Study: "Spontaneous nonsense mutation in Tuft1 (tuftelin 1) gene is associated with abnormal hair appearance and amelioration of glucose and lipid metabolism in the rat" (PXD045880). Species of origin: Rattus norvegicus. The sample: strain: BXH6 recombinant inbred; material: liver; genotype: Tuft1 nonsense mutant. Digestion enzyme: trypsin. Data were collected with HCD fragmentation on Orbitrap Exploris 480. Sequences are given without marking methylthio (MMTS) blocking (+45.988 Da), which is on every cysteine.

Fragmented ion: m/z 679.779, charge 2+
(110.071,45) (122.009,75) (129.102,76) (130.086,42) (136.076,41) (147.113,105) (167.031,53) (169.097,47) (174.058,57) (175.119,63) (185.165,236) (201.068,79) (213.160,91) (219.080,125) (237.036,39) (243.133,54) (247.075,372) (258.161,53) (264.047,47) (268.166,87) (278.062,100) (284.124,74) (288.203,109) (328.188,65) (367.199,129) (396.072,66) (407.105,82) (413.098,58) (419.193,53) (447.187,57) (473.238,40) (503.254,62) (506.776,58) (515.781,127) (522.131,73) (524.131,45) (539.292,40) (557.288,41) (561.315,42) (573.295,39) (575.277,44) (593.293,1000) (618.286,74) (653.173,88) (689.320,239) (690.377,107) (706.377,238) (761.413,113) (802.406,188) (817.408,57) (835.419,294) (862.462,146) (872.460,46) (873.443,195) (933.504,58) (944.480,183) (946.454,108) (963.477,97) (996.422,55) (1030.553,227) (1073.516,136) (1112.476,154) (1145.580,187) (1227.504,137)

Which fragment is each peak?
y1-H2O	129.102
y1-NH3	130.086
imm(Y)	136.076
y1	147.113
a2	219.080
int(EI)	243.133
b2	247.075
int(CQ)	278.062
int(PEG)	284.124
y3	367.199
b3	396.072
int(CQE)	407.105
int(PEGY)	447.187
y8-H2O^2	473.238
int(DCQE)	522.131
b4	524.131
y5-H2O	575.277
y5	593.293
b5	653.173
y6	706.377
y7-H2O	817.408
y7	835.419
y8-NH3	946.454
y8	963.477
y9	1112.476
y10	1227.504

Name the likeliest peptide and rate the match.
MDCQEIPEGYK 99%
Looks chimeric with: VIDPATATSVDLR [z=2] - y1 175.119, b2 213.160, y2 288.203, b3 328.188, y6 690.377, y7 761.413, y8 862.462, y9 933.504, y10 1030.553, y11 1145.580